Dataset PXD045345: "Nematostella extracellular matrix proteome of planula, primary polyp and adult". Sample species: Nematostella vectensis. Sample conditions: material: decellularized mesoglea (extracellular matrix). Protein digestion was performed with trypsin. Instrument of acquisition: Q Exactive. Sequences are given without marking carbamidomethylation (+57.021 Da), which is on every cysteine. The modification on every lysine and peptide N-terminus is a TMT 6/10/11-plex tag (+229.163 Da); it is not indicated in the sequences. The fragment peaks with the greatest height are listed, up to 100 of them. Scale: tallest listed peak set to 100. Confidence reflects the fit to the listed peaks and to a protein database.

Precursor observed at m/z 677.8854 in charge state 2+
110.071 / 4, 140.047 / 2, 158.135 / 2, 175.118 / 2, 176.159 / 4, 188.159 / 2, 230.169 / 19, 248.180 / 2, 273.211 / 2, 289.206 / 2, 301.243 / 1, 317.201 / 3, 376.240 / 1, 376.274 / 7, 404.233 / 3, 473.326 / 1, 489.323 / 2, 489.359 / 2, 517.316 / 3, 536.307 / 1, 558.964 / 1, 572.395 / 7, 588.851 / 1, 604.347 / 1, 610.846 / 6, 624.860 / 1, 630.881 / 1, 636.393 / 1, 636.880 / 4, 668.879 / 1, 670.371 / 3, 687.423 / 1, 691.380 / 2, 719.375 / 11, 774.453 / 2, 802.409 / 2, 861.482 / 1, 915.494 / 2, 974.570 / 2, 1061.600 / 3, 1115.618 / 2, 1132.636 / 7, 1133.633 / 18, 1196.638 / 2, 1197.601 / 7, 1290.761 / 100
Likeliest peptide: SSLSDM(ox)LK
Est. probability: 90%
PTMs: oxidation on M6; Monoisotopic mass: 1353.7579 Da; Matched intensity: 29%; Cleavages seen: 7 of 7; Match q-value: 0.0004; Measured neutral mass: 1353.756 Da
Fragment annotation:
230.169	cleaved tag
289.206	a1
317.201	b1
376.240	a2
376.274	y1
404.233	b2
489.323	a3
489.359	y2
517.316	b3
572.395	y3-CH4SO
604.347	b4
636.393	y3
668.879	prec-H2O++
687.423	y4-CH4SO
691.380	a5
719.375	b5
774.453	y5-CH4SO
802.409	b6-CH4SO
915.494	b7-CH4SO
974.570	y7-CH4SO